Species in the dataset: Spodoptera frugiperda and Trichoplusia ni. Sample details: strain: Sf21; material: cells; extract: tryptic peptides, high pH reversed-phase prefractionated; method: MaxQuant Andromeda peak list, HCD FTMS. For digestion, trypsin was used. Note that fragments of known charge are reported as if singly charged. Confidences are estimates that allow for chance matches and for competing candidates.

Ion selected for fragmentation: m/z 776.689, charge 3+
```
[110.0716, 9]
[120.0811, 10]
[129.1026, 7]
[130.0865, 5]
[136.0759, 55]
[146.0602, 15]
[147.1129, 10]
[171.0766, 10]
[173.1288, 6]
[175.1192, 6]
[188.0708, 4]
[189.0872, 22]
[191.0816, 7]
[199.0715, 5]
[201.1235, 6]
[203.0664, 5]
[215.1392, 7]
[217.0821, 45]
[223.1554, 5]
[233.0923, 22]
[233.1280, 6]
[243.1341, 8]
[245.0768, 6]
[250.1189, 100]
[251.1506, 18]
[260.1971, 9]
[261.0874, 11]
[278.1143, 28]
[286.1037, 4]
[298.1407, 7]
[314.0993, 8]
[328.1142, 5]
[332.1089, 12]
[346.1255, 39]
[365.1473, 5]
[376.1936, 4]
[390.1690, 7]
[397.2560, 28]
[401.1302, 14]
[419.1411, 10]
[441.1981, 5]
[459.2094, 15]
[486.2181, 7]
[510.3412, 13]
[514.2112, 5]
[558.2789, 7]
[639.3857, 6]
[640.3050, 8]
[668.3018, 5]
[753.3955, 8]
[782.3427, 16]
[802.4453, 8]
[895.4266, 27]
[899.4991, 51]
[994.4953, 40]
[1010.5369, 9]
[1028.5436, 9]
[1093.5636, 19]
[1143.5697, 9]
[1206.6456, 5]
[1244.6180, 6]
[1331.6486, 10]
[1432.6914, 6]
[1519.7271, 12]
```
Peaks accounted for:
mz,ion
147.11,y1 +K
260.20,y2 +L
397.26,y3 +H
510.34,y4 +I
639.39,y5 +E
802.45,y6 +Y
899.50,y7 +P
1028.54,y8 +E
1143.57,y9 +D
1244.62,y10 +T
1331.65,y11 +S
1432.69,y12 +T
1519.73,y13 +S
278.11,b2 +NY
365.15,b3 +S
129.10,y1-H2O
130.09,y1-NH3
1010.54,y8-H2O
261.09,b2-NH3
250.12,a2
171.08,int. ST-H2O
173.13,int. SI-CO
189.09,int. ST
199.07,int. SE-H2O
201.12,int. SI
203.07,int. DS
215.14,int. EI-CO
217.08,int. SE
223.16,int. IH-CO
243.13,int. EI
245.08,int. ED
251.15,int. IH
314.10,int. SED-H2O
328.11,int. TDE-H2O
332.11,int. SED
346.13,int. TDE
390.17,int. EPY
419.14,int. SEDS
640.31,int. PYEIH
753.40,int. PYEIHL
110.07,imm. H
136.08,imm. Y
Ranked matches:
#1 NYSEDSISTSTDEPYEIHLK (almost certain)
Mods: none
Formula: C100H150N24O40
Monoisotopic mass: 2327.0441 Da
Share of listed intensity explained: 72%
Backbone bonds with an ion: 15 of 19
Protein match: Muscle-specific protein 300 kDa isoform X1 (LOC118265080, A0A9R0F4L3)
Location: 14538-14557
Measured neutral mass: 2327.045 Da